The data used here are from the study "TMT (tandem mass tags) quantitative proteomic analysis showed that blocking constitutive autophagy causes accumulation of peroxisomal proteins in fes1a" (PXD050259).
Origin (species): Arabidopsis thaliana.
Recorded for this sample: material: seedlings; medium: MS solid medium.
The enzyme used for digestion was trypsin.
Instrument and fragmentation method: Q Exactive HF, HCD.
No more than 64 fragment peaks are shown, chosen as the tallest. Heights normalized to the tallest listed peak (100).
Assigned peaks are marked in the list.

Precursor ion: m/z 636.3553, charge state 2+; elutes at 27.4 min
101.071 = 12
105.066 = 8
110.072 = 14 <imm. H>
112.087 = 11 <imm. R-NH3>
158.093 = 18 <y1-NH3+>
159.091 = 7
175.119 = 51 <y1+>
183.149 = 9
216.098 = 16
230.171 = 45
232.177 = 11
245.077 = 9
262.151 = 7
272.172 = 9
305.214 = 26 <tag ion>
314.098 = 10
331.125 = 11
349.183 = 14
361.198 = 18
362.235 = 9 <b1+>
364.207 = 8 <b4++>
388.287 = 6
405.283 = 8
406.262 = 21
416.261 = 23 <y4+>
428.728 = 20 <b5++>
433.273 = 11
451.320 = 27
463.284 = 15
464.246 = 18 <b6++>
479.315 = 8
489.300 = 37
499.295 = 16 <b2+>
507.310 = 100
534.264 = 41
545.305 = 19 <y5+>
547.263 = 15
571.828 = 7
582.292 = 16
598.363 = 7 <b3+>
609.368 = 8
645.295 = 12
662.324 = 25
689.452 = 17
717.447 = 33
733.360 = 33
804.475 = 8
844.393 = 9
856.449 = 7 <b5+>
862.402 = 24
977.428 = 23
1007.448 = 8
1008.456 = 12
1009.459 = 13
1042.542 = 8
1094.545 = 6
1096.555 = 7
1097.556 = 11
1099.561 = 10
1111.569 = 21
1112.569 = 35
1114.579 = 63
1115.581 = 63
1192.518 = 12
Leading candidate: (+304.21)-GHVEEALGR (99%)
Modified residues: a TMTpro tag on the N-terminus | Chemical formula: C48[13C]7H91N15[15N]2O17 | Theoretical neutral mass: 1270.6954 Da | Cleavages seen: 7 of 8 | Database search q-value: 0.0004 | Observed mass: 1270.696 Da